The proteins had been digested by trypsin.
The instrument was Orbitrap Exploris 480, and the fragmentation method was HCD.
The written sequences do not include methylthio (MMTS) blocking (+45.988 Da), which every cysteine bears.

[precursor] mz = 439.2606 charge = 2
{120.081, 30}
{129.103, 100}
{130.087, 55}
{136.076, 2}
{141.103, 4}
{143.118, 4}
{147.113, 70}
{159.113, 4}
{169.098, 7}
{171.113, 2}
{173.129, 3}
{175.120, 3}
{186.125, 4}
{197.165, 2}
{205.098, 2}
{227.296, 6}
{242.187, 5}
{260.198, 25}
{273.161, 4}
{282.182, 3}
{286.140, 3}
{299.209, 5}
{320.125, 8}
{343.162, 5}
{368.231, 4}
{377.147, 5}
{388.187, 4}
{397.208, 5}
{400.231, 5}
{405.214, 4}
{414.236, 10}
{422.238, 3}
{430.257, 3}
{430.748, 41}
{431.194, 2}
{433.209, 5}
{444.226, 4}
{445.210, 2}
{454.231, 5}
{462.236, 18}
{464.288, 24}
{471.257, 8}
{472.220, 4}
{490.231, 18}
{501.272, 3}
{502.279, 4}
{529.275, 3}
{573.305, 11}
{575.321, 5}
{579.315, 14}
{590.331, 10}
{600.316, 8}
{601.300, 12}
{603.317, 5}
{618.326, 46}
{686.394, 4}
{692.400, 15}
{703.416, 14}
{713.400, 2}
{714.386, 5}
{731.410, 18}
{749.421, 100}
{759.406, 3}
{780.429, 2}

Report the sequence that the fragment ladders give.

The precursor ion at m/z 439.2606 carries charge 2+, so its neutral mass is 876.507 Da.

With water plus a proton (19.018) as the starting point, the y ladder from the C-terminus reads:
y1 147.113: +128.095 = K
y2 260.198: +113.085 = L/I
y4 464.288: +204.090 = possibly F + G (order not shown)
y5 579.315: +115.027 = D
y6 692.400: +113.085 = L/I
y7 749.421: +57.021 = G
Interval from the last y ion to the full peptide (MH+): 128.09 = K

b series (read from the N-terminus; start 1.007, a proton):
b2 186.125: +185.118 = possibly G + K (order not shown)
b3 299.209: +113.084 = L/I
b4 414.236: +115.027 = D
b5 471.257: +57.021 = G
b6 618.326: +147.069 = F
b7 731.410: +113.084 = L/I
Delta mass, final b ion to full peptide (MH+ minus water): 128.09 = K

The peptide that matches is KGLDGFIK, with a calculated mass of 876.507 Da. The masses do not tell L from I, so that choice is not read from the ladders.

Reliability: almost certain, 99%
Peak annotations:
147.113 → y1
260.198 → y2
464.288 → y4
579.315 → y5
692.400 → y6
749.421 → y7
186.125 → b2
299.209 → b3
414.236 → b4
471.257 → b5
618.326 → b6
731.410 → b7
129.103 → y1-H2O
130.087 → y1-NH3
242.187 → y2-H2O
169.098 → b2-NH3
282.182 → b3-NH3
397.208 → b4-NH3
454.231 → b5-NH3
600.316 → b6-H2O
601.300 → b6-NH3
713.400 → b7-H2O
714.386 → b7-NH3
590.331 → a6
703.416 → a7
430.257 → p-H2O 2+
430.748 → p-NH3 2+
143.118 → internal GL-CO
171.113 → internal GL
205.098 → internal GF
286.140 → internal GLD
320.125 → internal DGF
343.162 → internal GLDG
433.209 → internal LDGF
120.081 → imm F